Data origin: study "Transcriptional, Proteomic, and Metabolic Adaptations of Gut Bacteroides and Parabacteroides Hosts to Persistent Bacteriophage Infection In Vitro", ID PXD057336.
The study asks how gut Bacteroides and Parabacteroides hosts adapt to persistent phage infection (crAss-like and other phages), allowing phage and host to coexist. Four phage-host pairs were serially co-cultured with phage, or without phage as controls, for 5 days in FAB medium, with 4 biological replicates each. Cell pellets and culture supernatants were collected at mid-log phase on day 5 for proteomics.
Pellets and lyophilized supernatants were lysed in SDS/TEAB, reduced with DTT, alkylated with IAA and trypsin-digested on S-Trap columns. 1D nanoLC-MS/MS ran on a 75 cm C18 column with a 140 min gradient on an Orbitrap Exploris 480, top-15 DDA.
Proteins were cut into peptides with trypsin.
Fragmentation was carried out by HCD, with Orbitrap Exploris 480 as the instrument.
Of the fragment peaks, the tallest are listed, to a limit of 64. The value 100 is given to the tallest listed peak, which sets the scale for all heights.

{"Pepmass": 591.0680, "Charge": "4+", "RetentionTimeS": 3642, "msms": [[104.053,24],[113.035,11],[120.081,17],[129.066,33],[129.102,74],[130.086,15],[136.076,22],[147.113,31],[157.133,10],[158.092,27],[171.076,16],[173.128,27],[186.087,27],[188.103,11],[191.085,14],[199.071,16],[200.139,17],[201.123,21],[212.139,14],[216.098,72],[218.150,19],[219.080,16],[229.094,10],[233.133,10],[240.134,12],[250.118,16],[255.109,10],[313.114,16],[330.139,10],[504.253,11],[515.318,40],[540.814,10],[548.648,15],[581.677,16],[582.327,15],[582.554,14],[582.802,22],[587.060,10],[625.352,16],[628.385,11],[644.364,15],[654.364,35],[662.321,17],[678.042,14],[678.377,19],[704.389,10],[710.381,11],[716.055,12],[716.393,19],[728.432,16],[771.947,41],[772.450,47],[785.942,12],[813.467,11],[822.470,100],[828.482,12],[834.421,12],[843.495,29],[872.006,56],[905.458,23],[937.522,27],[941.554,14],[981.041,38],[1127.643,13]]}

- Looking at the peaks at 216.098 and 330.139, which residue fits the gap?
  Between the peaks lies a gap of 114.041, matching asparagine (N), for which the residue mass is 114.043.

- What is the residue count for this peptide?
  23 residues.

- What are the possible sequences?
  1) TNNASMVTSSLKNAVAKEPSLAK, 99%

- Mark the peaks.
  imm M (104.053), y1-18 (129.102), y1-17 (130.086), y1 (147.113), int(NA-28) (158.092), int(NA) (186.087), a2 (188.103), int(SM-28) (191.085), b2-17 (199.071), y2-18 (200.139), y2-17 (201.123), b2 (216.098), y2 (218.150), int(SM) (219.080), int(NN) (229.094), b3-17 (313.114), b3 (330.139), y5 (515.318), y16(3+) (548.648), y17(3+) (581.677), y18(3+) (625.352), y6 (644.364), y19(3+) (654.364), y20(3+) (678.042), y20(3+) M+1 (678.377), y21(3+) (716.055), y21(3+) M+1 (716.393), y14(2+) (728.432), y15(2+) (771.947), y7 (772.450), y16-18(2+) (813.467), y16(2+) (822.470), y8 (843.495), y17(2+) (872.006), y18(2+) (937.522), y19(2+) (981.041), y11 (1127.643)

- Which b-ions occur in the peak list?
  b2 and b3.